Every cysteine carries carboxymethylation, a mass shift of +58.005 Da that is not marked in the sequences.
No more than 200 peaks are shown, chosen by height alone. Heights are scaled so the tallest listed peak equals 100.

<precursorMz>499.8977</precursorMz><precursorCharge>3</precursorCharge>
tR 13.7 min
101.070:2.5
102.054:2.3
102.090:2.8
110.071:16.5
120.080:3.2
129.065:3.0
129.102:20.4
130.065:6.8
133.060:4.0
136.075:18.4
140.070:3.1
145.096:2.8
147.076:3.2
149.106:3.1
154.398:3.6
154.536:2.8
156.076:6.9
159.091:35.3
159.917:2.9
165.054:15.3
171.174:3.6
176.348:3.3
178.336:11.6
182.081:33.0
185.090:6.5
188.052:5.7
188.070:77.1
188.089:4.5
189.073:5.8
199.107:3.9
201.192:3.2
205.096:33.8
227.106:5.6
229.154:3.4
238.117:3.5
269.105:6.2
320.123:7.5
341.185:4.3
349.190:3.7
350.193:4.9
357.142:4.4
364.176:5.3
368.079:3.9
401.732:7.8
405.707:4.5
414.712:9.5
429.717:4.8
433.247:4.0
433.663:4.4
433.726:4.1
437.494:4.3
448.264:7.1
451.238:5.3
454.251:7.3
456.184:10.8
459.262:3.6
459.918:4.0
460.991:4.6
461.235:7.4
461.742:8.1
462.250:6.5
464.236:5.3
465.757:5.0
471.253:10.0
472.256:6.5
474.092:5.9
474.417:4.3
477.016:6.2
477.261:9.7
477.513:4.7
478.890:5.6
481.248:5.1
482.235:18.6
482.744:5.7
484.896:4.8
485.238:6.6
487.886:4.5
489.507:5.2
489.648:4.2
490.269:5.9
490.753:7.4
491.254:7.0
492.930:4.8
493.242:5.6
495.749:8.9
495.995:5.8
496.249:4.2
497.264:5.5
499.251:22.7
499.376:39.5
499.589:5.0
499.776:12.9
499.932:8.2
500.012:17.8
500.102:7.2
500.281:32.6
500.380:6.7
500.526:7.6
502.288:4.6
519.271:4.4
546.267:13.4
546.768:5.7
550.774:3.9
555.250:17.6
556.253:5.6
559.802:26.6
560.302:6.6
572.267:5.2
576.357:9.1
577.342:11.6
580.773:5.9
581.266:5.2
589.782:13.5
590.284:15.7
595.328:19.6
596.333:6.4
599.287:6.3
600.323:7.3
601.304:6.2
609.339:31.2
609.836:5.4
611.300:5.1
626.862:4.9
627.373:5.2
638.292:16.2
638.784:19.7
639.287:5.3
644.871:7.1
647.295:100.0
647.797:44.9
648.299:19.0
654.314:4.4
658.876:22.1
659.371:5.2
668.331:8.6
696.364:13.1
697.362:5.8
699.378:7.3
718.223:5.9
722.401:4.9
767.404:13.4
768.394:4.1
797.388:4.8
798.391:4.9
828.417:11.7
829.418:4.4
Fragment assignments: 205.10 is y1, 320.12 is y2, 448.26 is b3, 576.36 is b4, 401.73 is b6²⁺, 482.24 is b7²⁺, 546.27 is b8²⁺, 589.78 is b9²⁺, 647.30 is b10²⁺, 580.77 is b9-H2O²⁺, 581.27 is b9-NH3²⁺, 638.29 is b10-H2O²⁺, 638.78 is b10-NH3²⁺, 101.07 is Imm-Q, 102.05 is Imm-E, 136.08 is Imm-Y, 159.09 is Imm-W, 546.77 is b8²⁺ isotope, 590.28 is b9²⁺ isotope, 639.29 is b10-NH3²⁺ isotope, 647.80 is b10²⁺ isotope, 648.30 is b10²⁺ 2nd isotope
Interpretation: RYKKPECQSDW (confidence 0.99)
Modified residues: only the fixed ones; Molecular formula: C65H96N18O21S; Calculated mass: 1496.6718 Da; Mass error: -0.4 ppm; Explained intensity: 28%; Bonds covered: 7 of 10; Protein: Antileukoproteinase (SLPI, P03973); Position in protein: 45-55; Residues whose order the peaks leave open: R1-K3, P5-E6

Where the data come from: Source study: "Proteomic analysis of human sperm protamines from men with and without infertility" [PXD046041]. The origin of the sample is Homo sapiens. Conditions of this sample: material: sperm; extract: acid-extracted protamines, gel bands of protamine 1 and 2. Proteins were cut into peptides with chymotrypsin. Mass spectrometer used: Orbitrap Fusion Lumos.